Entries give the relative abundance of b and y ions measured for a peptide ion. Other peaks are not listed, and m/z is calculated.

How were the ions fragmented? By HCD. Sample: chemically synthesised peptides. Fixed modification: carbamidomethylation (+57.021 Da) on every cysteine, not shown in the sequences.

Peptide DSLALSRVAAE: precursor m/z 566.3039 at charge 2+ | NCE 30
148.060 330 y(1)+
203.066 190 b(2)+
219.098 380 y(2)+
316.150 340 b(3)+
372.206 70 b(7)++
387.187 330 b(4)+
389.203 30 y(4)+
500.271 40 b(5)+
545.304 100 y(5)+
632.336 739 y(6)+
743.405 140 b(7)+
745.420 969 y(7)+
816.457 999 y(8)+
842.473 130 b(8)+
913.510 360 b(9)+
929.541 150 y(9)+
984.547 150 b(10)+

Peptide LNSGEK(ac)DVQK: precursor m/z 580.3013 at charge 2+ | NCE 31
147.113 160 y(1)+
228.134 460 b(2)+
275.171 110 y(2)+
315.166 90 b(3)+
374.240 110 y(3)+
394.711 20 y(6)++
423.222 40 y(7)++
466.738 90 y(8)++
489.267 170 y(4)+
523.759 60 y(9)++
659.372 350 y(5)+
786.363 60 b(7)+
788.415 160 y(6)+
845.436 420 y(7)+
932.468 999 y(8)+
1046.511 240 y(9)+

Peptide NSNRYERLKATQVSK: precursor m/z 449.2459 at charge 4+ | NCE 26
333.213 45 y(3)+
445.237 999 b(11)+++
531.634 45 y(13)+++
560.644 272 y(14)+++

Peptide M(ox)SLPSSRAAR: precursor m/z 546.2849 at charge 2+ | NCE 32
175.119 999 y(1)+
235.075 743 b(2)+
317.193 102 y(3)+
348.159 819 b(3)+
372.709 897 y(7)++
429.251 384 y(8)++
472.767 256 y(9)++
744.411 897 y(7)+
917.451 435 b(9)+

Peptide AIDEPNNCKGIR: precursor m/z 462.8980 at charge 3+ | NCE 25
175.119 10 y(1)+
185.128 120 b(2)+
300.155 30 b(3)+
345.224 20 y(3)+
431.222 10 y(7)++
479.748 689 y(8)++
544.269 110 y(9)++
601.783 999 y(10)++
658.325 30 y(11)++
747.393 10 y(6)+
861.436 10 y(7)+
958.489 40 y(8)+

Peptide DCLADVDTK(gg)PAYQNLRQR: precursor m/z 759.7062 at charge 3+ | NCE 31
175.119 40 y(1)+
276.065 529 b(2)+
303.178 10 y(2)+
389.149 160 b(3)+
460.186 50 b(4)+
489.267 10 y(7)++
573.312 180 y(9)++
575.213 40 b(5)+
694.381 60 y(10)++
744.905 519 y(11)++
802.419 410 y(12)++
851.953 460 y(13)++
909.466 729 y(14)++
944.985 999 y(15)++
1001.527 430 y(16)++
1145.617 30 y(9)+

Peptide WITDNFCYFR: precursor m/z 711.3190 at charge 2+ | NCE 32
175.119 70 y(1)+
300.171 100 b(2)+
322.187 50 y(2)+
401.218 20 b(3)+
485.251 60 y(3)+
645.281 120 y(4)+
792.350 110 y(5)+
906.393 260 y(6)+
1021.420 180 y(7)+
1122.467 999 y(8)+
1235.551 150 y(9)+

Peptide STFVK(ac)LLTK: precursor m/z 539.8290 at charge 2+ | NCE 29
147.113 120 y(1)+
189.087 400 b(2)+
248.160 270 y(2)+
322.721 10 y(5)++
336.155 130 b(3)+
361.245 150 y(3)+
372.255 70 y(6)++
416.252 10 b(7)++
435.224 40 b(4)+
445.789 619 y(7)++
474.329 210 y(4)+
496.313 30 y(8)++
605.329 20 b(5)+
644.434 999 y(5)+
718.413 30 b(6)+
743.503 819 y(6)+
831.497 20 b(7)+
890.571 959 y(7)+
991.619 20 y(8)+

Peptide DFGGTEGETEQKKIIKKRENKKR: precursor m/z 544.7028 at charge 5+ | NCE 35
175.119 190 y(1)+
263.103 130 b(2)+
320.124 30 b(3)+
438.289 20 y(10)+++
479.799 40 y(7)++
480.988 30 y(11)+++
523.686 40 y(12)+++
543.846 70 y(8)++
545.274 130 b(15)+++
566.372 50 y(13)+++
600.388 120 y(9)++
609.386 50 y(14)+++
643.069 340 y(15)+++
656.930 180 y(10)++
674.394 20 y(5)+
686.083 130 y(16)+++
705.090 999 y(17)+++
720.978 180 y(11)++
748.104 340 y(18)+++
781.787 50 y(19)+++
785.025 80 y(12)++
849.055 60 y(13)++
913.576 40 y(14)++
964.100 30 y(15)++

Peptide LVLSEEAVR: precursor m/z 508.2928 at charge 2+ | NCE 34
175.119 70 y(1)+
213.160 330 b(2)+
274.187 10 y(2)+
326.244 10 b(3)+
345.224 60 y(3)+
474.267 90 y(4)+
603.310 120 y(5)+
690.342 480 y(6)+
803.426 999 y(7)+
902.494 100 y(8)+

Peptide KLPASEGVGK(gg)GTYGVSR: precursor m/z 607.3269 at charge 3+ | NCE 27
175.119 20 y(1)+
242.186 140 b(2)+
262.151 50 y(2)+
361.219 10 y(3)+
418.241 100 y(4)+
491.259 60 y(8)++
519.770 110 y(9)++
569.304 60 y(10)++
569.814 20 b(11)++
581.304 120 y(5)+
597.815 40 y(11)++
620.338 20 b(12)++
626.351 20 b(6)+
662.336 10 y(12)++
682.352 70 y(6)+
683.372 50 b(7)+
701.870 20 b(13)++
705.852 60 y(13)++
739.373 390 y(7)+
741.371 40 y(14)++
782.441 80 b(8)+
789.897 999 y(15)++
839.462 30 b(9)+
846.439 110 y(16)++
981.511 20 y(8)+
1038.533 90 y(9)+
1194.623 30 y(11)+

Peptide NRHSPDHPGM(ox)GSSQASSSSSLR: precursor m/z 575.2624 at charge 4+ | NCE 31
175.119 120 y(1)+
288.203 70 y(2)+
362.185 50 y(7)++
375.235 170 y(3)+
401.509 60 b(11)+++
408.210 70 b(3)+
422.694 250 b(7)++
430.520 200 b(12)+++
459.530 110 b(13)+++
462.267 500 y(4)+
495.242 110 b(4)+
499.731 60 b(9)++
502.216 80 b(14)+++
525.895 120 b(15)+++
549.299 929 y(5)+
554.906 60 b(16)+++
569.585 70 y(17)+++
573.249 130 b(10)++
601.760 220 b(11)++
645.276 450 b(12)++
688.792 350 b(13)++
707.322 290 b(6)+
723.363 999 y(7)+
752.821 839 b(14)++
788.339 370 b(15)++
794.400 569 y(8)+
831.856 40 b(16)++
844.381 440 b(7)+